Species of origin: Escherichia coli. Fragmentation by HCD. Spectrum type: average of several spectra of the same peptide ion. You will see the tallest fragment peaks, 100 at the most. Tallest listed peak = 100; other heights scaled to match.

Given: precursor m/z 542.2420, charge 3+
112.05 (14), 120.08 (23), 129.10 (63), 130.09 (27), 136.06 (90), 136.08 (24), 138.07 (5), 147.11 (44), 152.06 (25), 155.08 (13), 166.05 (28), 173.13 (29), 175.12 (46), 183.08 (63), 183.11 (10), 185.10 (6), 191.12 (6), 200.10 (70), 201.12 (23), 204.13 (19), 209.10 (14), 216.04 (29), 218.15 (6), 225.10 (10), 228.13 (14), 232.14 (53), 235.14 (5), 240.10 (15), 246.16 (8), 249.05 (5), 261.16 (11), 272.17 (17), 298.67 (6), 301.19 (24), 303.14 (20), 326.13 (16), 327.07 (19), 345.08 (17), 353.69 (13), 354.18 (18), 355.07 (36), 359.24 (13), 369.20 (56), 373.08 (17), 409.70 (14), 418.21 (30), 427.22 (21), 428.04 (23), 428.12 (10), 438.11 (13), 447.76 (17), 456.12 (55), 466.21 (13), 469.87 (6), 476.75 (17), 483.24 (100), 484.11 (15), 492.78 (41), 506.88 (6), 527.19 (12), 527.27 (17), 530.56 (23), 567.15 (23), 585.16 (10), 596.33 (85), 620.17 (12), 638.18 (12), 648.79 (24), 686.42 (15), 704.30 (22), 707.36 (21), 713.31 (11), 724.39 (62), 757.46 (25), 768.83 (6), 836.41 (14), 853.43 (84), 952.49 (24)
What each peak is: y1+ +R (175.12), y2+ +G (232.14), y3+ +H (369.20), y3++ (185.10), y4+ +N (483.24), y5+ +L (596.33), y5++ (298.67), y6+ +Q (724.39), y7+ +E (853.43), y7++ (427.22), y8+ +V (952.49), y8++ (476.75), y9++ +T (527.27), y10++ +Y[+79.9663] (648.79), y11++ +E (713.31), b2+ +AQ (200.10), y4-NH3+ (466.21), y6-NH3+ (707.36), y6-NH3++ (354.18), y7-NH3+ (836.41), y7-H2O++ (418.21), y11-H2O++ (704.30), y12-NH3++ (768.83), b2-NH3+ (183.08), internal TV-CO (173.13), internal TV-H2O (183.11), internal TV (201.12), internal LN (228.13), internal Y[+79.9663]T-H2O (327.07), internal Y[+79.9663]T (345.08), internal EY[+79.9663]-H2O (355.07), internal EY[+79.9663] (373.08), Y immonium (136.08), Y(ph) immonium (216.04)
Ranking: {"AQEY[+79.9663]TVEQLNHGR": "95%"}
Mods: phosphorylation on Y4; Monoisotopic mass: 1623.7042 Da; Explained intensity: 56%; Bonds covered: 11 of 12; Organism: Escherichia coli